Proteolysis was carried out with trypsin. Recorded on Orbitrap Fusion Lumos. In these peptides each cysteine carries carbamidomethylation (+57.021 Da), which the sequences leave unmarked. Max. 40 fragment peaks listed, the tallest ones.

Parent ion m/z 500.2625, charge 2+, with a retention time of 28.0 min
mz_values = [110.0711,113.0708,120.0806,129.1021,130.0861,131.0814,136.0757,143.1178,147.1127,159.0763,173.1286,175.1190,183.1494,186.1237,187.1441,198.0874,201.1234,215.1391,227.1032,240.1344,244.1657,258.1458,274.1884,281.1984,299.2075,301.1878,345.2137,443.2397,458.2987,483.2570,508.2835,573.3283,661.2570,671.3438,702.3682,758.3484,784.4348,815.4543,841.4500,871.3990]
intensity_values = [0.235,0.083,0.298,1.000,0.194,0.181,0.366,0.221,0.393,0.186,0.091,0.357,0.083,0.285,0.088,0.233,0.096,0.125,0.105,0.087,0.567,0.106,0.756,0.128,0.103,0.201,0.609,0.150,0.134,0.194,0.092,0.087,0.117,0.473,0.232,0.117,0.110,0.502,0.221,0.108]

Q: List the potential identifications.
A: ASGIYYTPK, probability 99%

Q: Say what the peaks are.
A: 147.1127 (y(1)); 244.1657 (y(2)); 345.2137 (y(3)); 508.2835 (y(4)); 671.3438 (y(5)); 784.4348 (y(6)); 841.4500 (y(7)); 159.0763 (b(2)); 129.1021 (y(1)-18); 130.0861 (y(1)-17); 198.0874 (b(3)-18); 131.0814 (a(2)); 240.1344 (internal-SGI-18); 258.1458 (internal-SGI); 136.0757 (immonium Y)

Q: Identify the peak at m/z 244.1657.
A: The signal at m/z 244.1657 corresponds to y(2), namely the last 2 residues (PK), charge 1+.

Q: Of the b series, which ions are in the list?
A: b2.

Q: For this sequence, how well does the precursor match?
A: Referenced to the computed m/z of 500.2609, the error is +3.1 ppm.

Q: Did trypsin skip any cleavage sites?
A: Missed sites: 0.